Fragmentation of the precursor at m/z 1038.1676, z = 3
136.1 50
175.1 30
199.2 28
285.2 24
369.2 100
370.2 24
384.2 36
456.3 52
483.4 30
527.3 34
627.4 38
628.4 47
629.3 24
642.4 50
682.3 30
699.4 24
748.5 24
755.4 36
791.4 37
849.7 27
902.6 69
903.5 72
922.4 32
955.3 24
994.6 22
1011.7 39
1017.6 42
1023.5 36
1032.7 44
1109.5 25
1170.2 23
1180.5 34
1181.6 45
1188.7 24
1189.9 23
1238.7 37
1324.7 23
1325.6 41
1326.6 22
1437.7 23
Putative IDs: {"VVANVSEPETQYSVLNSNDYFIDASPPR with an M+1 precursor": 0.70, "VVANVSEPETQYSVLNSN[Deamidated]DYFIDASPPR": 0.05, "VVANVSEPETQ[Deamidated]YSVLNSNDYFIDASPPR": 0.05, "none of these": 0.20}
Identified fragments for the leading candidate:
136.1 50 imm Y
175.1 30 y1
199.2 28 b2
285.2 24 unknown
369.2 100 y3
370.2 24 y3 13C
384.2 36 b4
456.3 52 y4
483.4 30 b5
527.3 34 y5
627.4 38 unknown
628.4 47 unknown
629.3 24 unknown
642.4 50 y6
682.3 30 b7-NH3
699.4 24 b7
748.5 24 y13^2
755.4 36 y7
791.4 37 unknown
849.7 27 unknown
902.6 69 y8
903.5 72 unknown
922.4 32 unknown
955.3 24 unknown
994.6 22 unknown
1011.7 39 unknown
1017.6 42 unknown
1023.5 36 unknown
1032.7 44 unknown
1109.5 25 unknown
1170.2 23 b21-H2O^2
1180.5 34 y10
1181.6 45 unknown
1188.7 24 unknown
1189.9 23 unknown
1238.7 37 unknown
1324.7 23 unknown
1325.6 41 unknown
1326.6 22 unknown
1437.7 23 unknown

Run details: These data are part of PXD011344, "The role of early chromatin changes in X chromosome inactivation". Source organism: Mus musculus. The sample: strain: TX1072 female embryonic stem cell line or derived clone; material: embryonic stem cell nuclear extract; extract: anti-FLAG immunoprecipitation, on-bead digest. The protease here was trypsin. MS/MS on Orbitrap Fusion, fragmentation by HCD. Fragment m/z values are accurate only to about 0.5.